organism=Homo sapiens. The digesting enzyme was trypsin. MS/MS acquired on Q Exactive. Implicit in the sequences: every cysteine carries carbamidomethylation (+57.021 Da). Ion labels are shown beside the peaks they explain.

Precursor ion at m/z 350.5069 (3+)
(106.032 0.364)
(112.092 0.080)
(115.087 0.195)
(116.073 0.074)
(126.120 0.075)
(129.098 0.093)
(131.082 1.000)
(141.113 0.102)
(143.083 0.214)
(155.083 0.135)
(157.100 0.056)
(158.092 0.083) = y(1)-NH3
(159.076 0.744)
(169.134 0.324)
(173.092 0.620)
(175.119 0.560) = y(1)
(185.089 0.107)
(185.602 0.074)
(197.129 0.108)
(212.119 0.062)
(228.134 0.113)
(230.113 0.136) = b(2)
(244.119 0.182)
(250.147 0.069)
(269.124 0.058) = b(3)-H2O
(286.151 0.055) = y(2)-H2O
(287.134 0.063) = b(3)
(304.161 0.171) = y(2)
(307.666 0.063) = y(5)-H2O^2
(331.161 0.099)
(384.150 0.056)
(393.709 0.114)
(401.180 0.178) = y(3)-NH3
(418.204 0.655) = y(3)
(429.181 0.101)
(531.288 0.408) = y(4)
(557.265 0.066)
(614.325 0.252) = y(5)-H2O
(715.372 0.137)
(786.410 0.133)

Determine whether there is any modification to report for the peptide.
No, nothing to report.

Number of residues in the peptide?
A total of 9 residues.

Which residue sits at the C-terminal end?
Arginine, symbol R.

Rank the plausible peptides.
#1 QTGMTLNER	0.99

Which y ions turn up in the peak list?
y1, y2, y3 and y4.